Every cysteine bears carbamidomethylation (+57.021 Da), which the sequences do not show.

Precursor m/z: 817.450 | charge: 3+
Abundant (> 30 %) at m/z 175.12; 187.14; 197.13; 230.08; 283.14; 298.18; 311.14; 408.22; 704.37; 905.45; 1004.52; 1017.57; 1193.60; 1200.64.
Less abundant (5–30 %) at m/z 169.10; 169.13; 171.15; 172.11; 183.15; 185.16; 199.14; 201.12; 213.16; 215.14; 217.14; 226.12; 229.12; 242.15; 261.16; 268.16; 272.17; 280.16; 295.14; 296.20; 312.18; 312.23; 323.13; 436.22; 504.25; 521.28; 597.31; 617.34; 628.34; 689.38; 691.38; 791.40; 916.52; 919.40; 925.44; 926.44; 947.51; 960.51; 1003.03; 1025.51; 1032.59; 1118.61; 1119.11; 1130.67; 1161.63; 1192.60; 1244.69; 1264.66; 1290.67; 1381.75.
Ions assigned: 175.12 is y1, 187.14 is a2, 197.13 is b2-H2O, 215.14 is b2, 298.18 is b3-H2O, 504.25 is y4, 617.34 is y5, 691.38 is y12^2+, 704.37 is y6, 916.52 is y8, 947.51 is y17^2+, 1003.03 is y18-NH3^2+, 1017.57 is y9, 1118.61 is y20^2+, 1119.11 is y20^2+ isotope, 1244.69 is y11, 1381.75 is y12
ID: ITTLQNLDGLHNLTVLSIQSNR, probability 99%
Modifications: none
Chemical formula: C105H180N32O35
Theoretical neutral mass: 2449.3289 Da
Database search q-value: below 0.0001
Observed mass: 2449.328 Da

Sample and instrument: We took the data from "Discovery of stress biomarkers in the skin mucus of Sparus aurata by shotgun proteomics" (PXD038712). Derived from Sparus aurata. Sample conditions: material: skin mucus; treatment: hypoxia. Enzyme used for proteolysis: trypsin. The mass spectrometer was Q Exactive.